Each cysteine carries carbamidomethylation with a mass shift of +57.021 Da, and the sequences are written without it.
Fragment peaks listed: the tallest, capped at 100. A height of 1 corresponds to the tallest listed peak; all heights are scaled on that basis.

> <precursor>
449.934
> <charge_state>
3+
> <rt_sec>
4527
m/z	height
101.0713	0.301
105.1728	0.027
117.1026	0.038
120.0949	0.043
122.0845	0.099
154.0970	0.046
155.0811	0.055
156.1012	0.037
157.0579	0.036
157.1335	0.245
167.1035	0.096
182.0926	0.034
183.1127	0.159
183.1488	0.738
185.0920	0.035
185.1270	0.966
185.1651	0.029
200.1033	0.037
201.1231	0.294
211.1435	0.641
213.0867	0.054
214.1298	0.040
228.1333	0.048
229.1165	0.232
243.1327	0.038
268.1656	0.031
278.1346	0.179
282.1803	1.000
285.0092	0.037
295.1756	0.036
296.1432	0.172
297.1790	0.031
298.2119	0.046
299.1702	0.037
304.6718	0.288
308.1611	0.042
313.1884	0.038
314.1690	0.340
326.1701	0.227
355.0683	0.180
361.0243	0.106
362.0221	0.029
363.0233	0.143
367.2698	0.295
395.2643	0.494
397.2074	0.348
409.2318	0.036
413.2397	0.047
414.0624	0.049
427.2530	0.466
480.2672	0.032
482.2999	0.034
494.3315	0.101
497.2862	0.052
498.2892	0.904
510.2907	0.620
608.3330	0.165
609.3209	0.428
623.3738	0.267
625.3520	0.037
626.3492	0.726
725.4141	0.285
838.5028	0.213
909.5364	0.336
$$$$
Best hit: IDPLALVQAIER[Label:13C(6)15N(4)], 99%
Molecular formula: C54[13C]6H104N12[15N]4O18
Calculated monoisotopic mass: 1346.7797 Da
Intensity explained: 81%
Bonds covered: 10 of 11
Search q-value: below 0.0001
Protein: E3 ubiquitin-protein ligase TRIP12 (TRIP12, Q14669)
Protein positions: 1289-1300
Taxon: Homo sapiens
Peak labels: int. PLA at 282.18 | y1 at 185.13 | y4 at 498.29 | int. PL-CO at 183.15 | y5 at 626.35 | int. PL at 211.14 | b5 at 510.29 | int. PLAL at 395.26 | y3 at 427.25 | y5-NH3 at 609.32 | int. DPLA at 397.21 | y2 at 314.17 | y8 at 909.54 | immonium Q at 101.07 | a2 at 201.12 | y5-H2O(2+) at 304.67 | y6 at 725.41 | b6 at 623.37 | b2 at 229.12 | b3 at 326.17 | y7 at 838.50 | y5-H2O at 608.33 | int. PLALV at 494.33 | int. DP at 213.09 | int. VQ at 228.13 | int. LAL at 298.21 | b3-H2O at 308.16 | y3(2+) at 214.13 | int. QAI at 313.19 | int. IE at 243.13 | int. VQA at 299.17 | int. QA at 200.10 | int. DP-CO at 185.09

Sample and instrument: The sample originates from Homo sapiens. Sample details: strain: HEK293T; material: nuclear extract pull-down; extract: mononucleosome pull-down, in-gel digest; bait: H2AK119ub1 mononucleosome and unmodified H2A mononucleosome mixed. Proteolysis was carried out with trypsin. Spectra were recorded on Q Exactive using HCD fragmentation.